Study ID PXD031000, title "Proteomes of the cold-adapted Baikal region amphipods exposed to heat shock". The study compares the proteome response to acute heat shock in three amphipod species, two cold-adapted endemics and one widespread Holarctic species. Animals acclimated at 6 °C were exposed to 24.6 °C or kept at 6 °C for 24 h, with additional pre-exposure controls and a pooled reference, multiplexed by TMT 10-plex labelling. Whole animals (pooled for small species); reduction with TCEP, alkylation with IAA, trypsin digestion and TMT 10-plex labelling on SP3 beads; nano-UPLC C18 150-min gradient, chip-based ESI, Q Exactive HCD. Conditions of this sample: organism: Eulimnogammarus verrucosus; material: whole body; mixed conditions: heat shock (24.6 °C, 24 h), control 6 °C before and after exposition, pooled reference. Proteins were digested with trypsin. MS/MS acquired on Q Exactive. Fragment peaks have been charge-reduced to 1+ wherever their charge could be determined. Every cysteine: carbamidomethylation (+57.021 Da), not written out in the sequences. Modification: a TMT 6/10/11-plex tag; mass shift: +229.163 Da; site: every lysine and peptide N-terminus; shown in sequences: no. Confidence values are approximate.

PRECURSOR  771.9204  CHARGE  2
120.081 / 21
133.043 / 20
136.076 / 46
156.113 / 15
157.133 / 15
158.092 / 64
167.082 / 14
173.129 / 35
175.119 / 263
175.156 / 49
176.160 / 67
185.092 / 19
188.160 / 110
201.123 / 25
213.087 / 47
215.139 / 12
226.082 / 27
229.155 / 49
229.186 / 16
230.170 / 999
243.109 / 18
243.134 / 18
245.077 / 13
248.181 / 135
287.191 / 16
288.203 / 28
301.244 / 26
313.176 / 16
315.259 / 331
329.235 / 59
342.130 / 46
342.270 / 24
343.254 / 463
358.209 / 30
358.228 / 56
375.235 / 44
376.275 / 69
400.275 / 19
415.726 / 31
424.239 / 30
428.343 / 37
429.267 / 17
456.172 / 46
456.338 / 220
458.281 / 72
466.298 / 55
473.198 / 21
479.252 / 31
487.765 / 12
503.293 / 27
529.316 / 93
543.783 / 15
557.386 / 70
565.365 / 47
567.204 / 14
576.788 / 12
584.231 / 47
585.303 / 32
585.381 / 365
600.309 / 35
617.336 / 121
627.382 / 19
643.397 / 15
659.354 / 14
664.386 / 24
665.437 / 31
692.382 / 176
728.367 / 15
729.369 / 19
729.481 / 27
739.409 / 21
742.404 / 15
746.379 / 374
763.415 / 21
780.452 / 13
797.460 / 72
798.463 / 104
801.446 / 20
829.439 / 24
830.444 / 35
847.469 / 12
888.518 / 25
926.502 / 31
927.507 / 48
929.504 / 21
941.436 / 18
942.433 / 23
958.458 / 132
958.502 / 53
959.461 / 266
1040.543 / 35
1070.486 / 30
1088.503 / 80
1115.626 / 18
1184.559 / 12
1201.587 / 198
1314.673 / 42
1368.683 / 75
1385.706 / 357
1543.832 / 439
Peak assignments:
* 230.17 = cleaved tag
* 343.25 = b1
* 746.38 = y6
* 585.38 = b3
* 315.26 = a1
* 175.12 = y1
* 456.34 = b2
* 958.46 = y8
* 617.34 = y5
* 797.46 = b5
* 557.39 = a3
* 158.09 = y1-NH3
* 584.23 = internal PDENQ
* 342.13 = internal EPD
* 456.17 = internal PDEN
* 375.24 = y3
* 428.34 = a2
* 600.31 = y5-NH3
* 1040.54 = b7
* 926.50 = b6
* 358.21 = y3-NH3
* 288.20 = y2
* 503.29 = y4
* 941.44 = y8-NH3
* 728.37 = y6-H2O
Call: ILEPDENQSLR
Conf.: 99%
Modifications: only the fixed ones | Matched intensity: 51% | Bond coverage: 9 of 10 | Precursor neutral mass: 1541.826 Da | Order not fixed by the main ion series: P4-D5